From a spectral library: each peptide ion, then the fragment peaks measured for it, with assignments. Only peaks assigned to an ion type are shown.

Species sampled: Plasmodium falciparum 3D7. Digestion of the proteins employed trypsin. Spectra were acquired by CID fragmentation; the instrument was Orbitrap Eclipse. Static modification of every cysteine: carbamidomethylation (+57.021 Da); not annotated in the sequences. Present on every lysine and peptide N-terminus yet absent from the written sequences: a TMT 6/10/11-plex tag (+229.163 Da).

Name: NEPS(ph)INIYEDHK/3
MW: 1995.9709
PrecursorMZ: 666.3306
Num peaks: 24
230.170 26 cleaved tag
257.171 32 y2(2+)
314.684 17 y3(2+)
370.200 14 y4-H2O(2+)
376.276 71 y1
460.738 45 y5(2+)
473.256 62 b2
513.335 100 y2
517.279 19 y6(2+)
574.301 14 y7(2+)
628.366 14 y3
639.330 16 b4-H3PO4
713.880 50 y10-H3PO4(2+)
739.394 17 y4-H2O
752.414 28 b5-H3PO4
757.404 62 y4
762.370 27 b11-H3PO4(2+)
866.456 83 b6-H3PO4
920.467 59 y5
979.541 61 b7-H3PO4
1077.516 12 b7
1142.604 13 b8-H3PO4
1271.647 12 b9-H3PO4
1386.673 34 b10-H3PO4
Assignment confidence: secure, 99%

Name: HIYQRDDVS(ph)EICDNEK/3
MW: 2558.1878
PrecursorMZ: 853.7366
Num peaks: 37
367.230 14 b1
376.276 18 y1
480.314 11 b2
505.319 8 y2
521.786 38 b6(2+)
579.300 100 b7(2+)
619.363 78 y3
628.834 13 b8(2+)
629.336 15 b8(2+) iso1
643.378 8 b3
663.345 21 b9-H3PO4(2+)
727.867 30 b10-H3PO4(2+)
728.368 35 b10-H3PO4(2+) iso1
734.390 17 y4
771.432 7 b4
784.409 16 b11-H3PO4(2+)
784.910 21 b11-H3PO4(2+) iso1
833.396 11 b11(2+)
864.424 6 b12-H3PO4(2+)
864.926 7 b12-H3PO4(2+) iso1
894.421 35 y5
921.937 53 b13-H3PO4(2+)
922.439 83 b13-H3PO4(2+) iso1
970.929 12 b13(2+)
971.428 20 b13(2+) iso1
991.462 13 y14-H3PO4(2+)
991.962 23 y14-H3PO4(2+) iso1
1007.505 26 y6
1043.479 8 b15-H3PO4(2+)
1048.004 14 y15-H3PO4(2+)
1048.505 31 y15-H3PO4(2+) iso1
1136.546 14 y7
1157.591 8 b7
1205.569 12 y8-H3PO4
1304.637 34 y9-H3PO4
1402.627 8 y9
1419.664 14 y10-H3PO4
Assignment confidence: secure, 99%

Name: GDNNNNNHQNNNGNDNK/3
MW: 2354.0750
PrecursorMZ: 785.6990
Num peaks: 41
376.275 15 y1
402.219 37 b2
473.292 9 y2-NH3
490.319 100 y2
546.739 10 b8-NH3(2+)
555.250 37 b8(2+)
605.346 22 y3
610.767 19 b9-NH3(2+)
611.267 24 b9-NH3(2+) iso1
614.797 10 y9-H2O(2+)
615.293 11 y9-NH3(2+)
619.279 76 b9(2+)
630.304 9 b4
667.789 17 b10-NH3(2+)
668.290 19 b10-NH3(2+) iso1
676.301 38 b10(2+)
692.331 22 y10(2+)
692.832 25 y10(2+) iso1
719.389 14 y4
724.811 19 b11-NH3(2+)
733.323 32 b11(2+)
740.840 10 y11-NH3(2+)
744.349 14 b5
776.410 53 y5
858.391 26 b6
873.427 9 y6-NH3
890.453 27 y6
924.876 47 b15-NH3(2+)
925.376 65 b15-NH3(2+) iso1
933.388 42 b15(2+)
933.889 68 b15(2+) iso1
968.924 10 y15-NH3(2+)
972.433 58 b7
977.439 14 y15(2+)
977.939 30 y15(2+) iso1
1004.495 34 y7
1092.471 29 b8-NH3
1109.492 45 b8
1118.538 70 y8
1229.573 17 y9-NH3
1246.595 20 y9
Assignment confidence: secure, 99%

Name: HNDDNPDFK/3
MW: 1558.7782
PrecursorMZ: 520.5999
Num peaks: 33
213.087 7 int PD
230.170 4 cleaved tag
298.653 3 b3(2+)
356.167 10 b4(2+)
359.210 23 y4-H2O(2+)
367.229 3 b1
368.216 100 y4(2+)
376.276 36 y1
404.181 2 b5-H2O(2+)
404.675 24 b5-NH3(2+)
413.188 70 b5(2+)
416.726 2 y5-NH3(2+)
425.237 11 y5(2+)
453.202 2 b6-NH3(2+)
461.715 14 b6(2+)
510.222 6 b7-H2O(2+)
510.715 36 b7-NH3(2+)
514.596 6 prec-H2O(3+)
514.925 8 prec-NH3(3+)
523.344 11 y2
583.757 2 b8-H2O(2+)
584.249 6 b8-NH3(2+)
592.762 13 b8(2+)
596.299 3 b3
620.360 2 y3-H2O
638.371 18 y3
711.326 12 b4
717.413 14 y4-H2O
735.424 30 y4
807.358 3 b5-H2O
808.343 9 b5-NH3
825.369 59 b5
849.465 2 y5
Assignment confidence: secure, 99%